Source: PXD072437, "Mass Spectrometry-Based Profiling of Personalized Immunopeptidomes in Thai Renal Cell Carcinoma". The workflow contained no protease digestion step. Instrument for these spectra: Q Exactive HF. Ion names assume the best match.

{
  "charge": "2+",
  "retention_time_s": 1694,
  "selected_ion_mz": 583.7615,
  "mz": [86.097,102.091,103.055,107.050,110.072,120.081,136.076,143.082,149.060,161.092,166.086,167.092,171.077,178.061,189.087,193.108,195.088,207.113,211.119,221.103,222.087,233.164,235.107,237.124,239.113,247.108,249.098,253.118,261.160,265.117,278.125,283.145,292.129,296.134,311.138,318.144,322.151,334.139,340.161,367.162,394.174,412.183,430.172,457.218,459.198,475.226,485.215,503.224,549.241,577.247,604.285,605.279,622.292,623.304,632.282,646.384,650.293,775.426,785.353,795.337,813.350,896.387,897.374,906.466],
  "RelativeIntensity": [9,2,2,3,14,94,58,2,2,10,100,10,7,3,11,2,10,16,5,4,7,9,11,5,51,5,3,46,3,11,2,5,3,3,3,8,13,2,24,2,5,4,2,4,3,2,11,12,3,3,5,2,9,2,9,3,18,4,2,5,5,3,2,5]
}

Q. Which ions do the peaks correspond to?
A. y1 +F = 166.086 | y2 +S = 253.118 | b2 +TH = 239.113 | b3 +T = 340.161 | b4 +Y = 503.224 | b5 +F = 650.293 | b6 +Y = 813.350 | y2-H2O = 235.107 | b2-H2O = 221.103 | b3-H2O = 322.151 | b4-H2O = 485.215 | b5-H2O = 632.282 | b6-H2O = 795.337 | b7-H2O = 896.387 | a2 = 211.119 | a4 = 475.226 | int(TS-CO) = 161.092 | int(TS-H2O) = 171.077 | int(TS) = 189.087 | int(TY-CO) = 237.124 | int(TY-H2O) = 247.108 | int(TY) = 265.117 | int(YF-CO) = 283.145 | int(YF) = 311.138 | int(TYF-H2O) = 394.174 | int(TYF) = 412.183 | int(HTYF) = 549.241 | imm H = 110.072 | imm F = 120.081 | imm Y = 136.076 | y1 iso1 = 167.092

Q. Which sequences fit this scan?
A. THTYFYTSF
Match probability: 0.99

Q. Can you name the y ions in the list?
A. y1 and y2.